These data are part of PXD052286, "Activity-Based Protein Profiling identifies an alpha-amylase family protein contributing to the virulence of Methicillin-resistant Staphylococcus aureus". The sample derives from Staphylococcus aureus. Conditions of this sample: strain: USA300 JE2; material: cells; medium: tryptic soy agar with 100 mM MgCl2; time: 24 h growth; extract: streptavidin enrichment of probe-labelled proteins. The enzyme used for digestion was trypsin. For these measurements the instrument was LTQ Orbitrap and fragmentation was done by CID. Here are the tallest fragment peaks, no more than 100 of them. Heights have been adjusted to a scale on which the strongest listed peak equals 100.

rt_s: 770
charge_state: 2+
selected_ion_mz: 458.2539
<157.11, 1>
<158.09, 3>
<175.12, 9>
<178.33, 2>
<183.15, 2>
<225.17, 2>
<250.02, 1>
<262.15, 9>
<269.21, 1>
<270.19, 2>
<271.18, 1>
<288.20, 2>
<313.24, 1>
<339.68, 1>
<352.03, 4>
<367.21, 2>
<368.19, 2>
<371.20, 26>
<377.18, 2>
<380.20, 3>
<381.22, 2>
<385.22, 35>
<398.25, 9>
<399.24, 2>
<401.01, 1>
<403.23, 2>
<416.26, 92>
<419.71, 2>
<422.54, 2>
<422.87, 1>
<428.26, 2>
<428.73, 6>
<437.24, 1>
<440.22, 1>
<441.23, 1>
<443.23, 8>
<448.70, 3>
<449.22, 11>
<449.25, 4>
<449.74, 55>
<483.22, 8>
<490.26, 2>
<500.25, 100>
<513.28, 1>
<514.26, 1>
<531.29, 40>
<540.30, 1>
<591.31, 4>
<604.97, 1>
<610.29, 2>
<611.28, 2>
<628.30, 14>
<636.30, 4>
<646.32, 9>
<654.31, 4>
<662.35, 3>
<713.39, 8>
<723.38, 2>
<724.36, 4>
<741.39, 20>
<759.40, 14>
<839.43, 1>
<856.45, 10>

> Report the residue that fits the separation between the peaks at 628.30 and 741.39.
Spacing 113.09 -> leucine or isoleucine (L/I), residue mass 113.08.

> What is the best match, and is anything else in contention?
RIDDQLR
Probability: 99%
Lower-ranked matches: none in contention

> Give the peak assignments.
{"b4+": 500.25, "y3+": 416.26, "prec-NH3++": 449.74, "y4+": 531.29, "b3+": 385.22, "b6++": 371.20, "b6+": 741.39, "y6+": 759.40, "b5+": 628.30, "y1+": 175.12, "y5+": 646.32, "y3-H2O+": 398.25, "a6+": 713.39, "b4-NH3+": 483.22, "prec-H2O++": 449.25, "b6-NH3+": 724.36, "y1-NH3+": 158.09, "y6++": 380.20, "b3-NH3+": 368.19, "b5-NH3+": 611.28, "y2+": 288.20, "y3-NH3+": 399.24, "b5-H2O+": 610.29, "b2+": 270.19, "b3-H2O+": 367.21, "b6-H2O+": 723.38, "y2-NH3+": 271.18, "y1-H2O+": 157.11, "y4-H2O+": 513.28, "y4-NH3+": 514.26}

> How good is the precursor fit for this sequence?
We calculate m/z 458.2540, so the error is -0.1 ppm.

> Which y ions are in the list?
y1, y2, y3, y4, y5 and y6.